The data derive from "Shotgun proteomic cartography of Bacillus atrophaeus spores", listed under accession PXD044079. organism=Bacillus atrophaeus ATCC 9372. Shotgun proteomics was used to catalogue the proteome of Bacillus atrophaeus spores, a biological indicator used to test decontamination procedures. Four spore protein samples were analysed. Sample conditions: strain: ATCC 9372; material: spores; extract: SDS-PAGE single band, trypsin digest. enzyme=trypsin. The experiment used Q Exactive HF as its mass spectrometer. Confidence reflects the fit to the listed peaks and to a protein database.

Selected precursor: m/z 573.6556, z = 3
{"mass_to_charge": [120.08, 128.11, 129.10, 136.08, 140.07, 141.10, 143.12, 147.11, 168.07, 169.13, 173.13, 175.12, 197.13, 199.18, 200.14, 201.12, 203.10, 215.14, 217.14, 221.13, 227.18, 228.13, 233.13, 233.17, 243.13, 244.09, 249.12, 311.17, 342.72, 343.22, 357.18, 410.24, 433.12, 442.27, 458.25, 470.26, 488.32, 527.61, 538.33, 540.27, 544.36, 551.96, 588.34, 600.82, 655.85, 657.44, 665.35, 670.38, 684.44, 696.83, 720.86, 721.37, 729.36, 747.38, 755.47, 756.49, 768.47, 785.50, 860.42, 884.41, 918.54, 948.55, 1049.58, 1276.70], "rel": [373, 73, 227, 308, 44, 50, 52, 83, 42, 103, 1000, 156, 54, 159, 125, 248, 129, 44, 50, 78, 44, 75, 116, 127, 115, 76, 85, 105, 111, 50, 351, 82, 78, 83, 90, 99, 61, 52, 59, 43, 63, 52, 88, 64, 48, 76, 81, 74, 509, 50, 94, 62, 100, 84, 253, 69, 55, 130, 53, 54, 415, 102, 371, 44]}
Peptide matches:
  TVLENIMYAPVNVKK - high, 99%
Formula: C78H131N19O22S | Calculated mass: 1717.9437 Da | Precursor mass error: +0.8 ppm | Intensity explained: 61% | Backbone bonds with an ion: 8 of 14 | From protein: High affinity arginine ABC transporter (ATP-binding protein) (BATR1942_10290, A0ABM5LYL3) | Organism: Bacillus atrophaeus | Measured neutral mass: 1717.945 Da | Residues whose order the peaks leave open: T1-V2, L3-E4, N5-I6, P10-V11, N12-K14
Peak annotations: 129.10 [y1-H2O]; 136.08 [Y immonium]; 147.11 [y1]; 169.13 [internal-PV-CO]; 173.13 [a2]; 197.13 [internal-PV]; 200.14 [internal-NI-CO]; 201.12 [b2]; 215.14 [internal-LE-CO]; 228.13 [internal-NI]; 243.13 [internal-LE]; 244.09 [internal-EN]; 311.17 [internal-PVN]; 342.72 [y6^2]; 357.18 [internal-LEN]; 410.24 [internal-PVNV]; 470.26 [internal-LENI]; 488.32 [y4]; 538.33 [internal-PVNVK]; 540.27 [b5-NH3]; 670.38 [b6]; 684.44 [y6]; 755.47 [y7]; 918.54 [y8]; 1049.58 [y9]; 1276.70 [y11]